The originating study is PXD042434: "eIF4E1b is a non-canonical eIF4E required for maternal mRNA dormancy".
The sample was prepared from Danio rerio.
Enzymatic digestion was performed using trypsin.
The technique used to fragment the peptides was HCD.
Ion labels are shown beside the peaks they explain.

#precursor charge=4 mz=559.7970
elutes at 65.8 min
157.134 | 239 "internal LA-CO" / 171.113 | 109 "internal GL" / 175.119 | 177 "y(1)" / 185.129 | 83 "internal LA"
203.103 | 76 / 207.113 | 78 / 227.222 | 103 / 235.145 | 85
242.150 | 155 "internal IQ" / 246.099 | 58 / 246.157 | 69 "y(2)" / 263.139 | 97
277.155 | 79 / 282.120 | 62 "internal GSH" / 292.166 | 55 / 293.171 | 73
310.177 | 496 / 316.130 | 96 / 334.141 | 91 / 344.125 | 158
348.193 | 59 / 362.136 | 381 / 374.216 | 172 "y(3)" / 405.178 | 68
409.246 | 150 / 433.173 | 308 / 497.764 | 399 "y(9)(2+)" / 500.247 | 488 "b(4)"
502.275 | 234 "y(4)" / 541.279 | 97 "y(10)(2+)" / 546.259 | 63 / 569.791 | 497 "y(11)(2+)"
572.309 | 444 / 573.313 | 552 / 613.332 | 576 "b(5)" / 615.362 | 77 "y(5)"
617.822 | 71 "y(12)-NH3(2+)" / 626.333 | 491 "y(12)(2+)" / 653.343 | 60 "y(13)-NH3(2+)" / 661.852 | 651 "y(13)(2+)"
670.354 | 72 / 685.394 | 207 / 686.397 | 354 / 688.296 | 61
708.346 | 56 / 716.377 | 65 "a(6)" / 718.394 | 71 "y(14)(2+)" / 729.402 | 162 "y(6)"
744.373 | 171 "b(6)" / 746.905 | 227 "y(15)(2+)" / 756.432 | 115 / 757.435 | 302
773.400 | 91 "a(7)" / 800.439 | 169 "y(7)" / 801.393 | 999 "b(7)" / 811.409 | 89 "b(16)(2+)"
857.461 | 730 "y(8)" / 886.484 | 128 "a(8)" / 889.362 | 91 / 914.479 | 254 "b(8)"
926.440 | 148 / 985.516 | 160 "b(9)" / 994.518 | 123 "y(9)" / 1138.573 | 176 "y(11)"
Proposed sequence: VREDLMGLAIGSHGANIQQAR
ID confidence: confident, 99%
Molecular formula: C93H158N32O30S
Calculated monoisotopic mass: 2235.1542 Da
Explained intensity: 63%
Backbone bonds with an ion: 17 of 20
Protein match: Fragile X mental retardation syndrome-related protein 2 (fxr2, Q6NY99)
Residues: 225-245
Organism: Danio rerio
Order taken from the database: V1-D4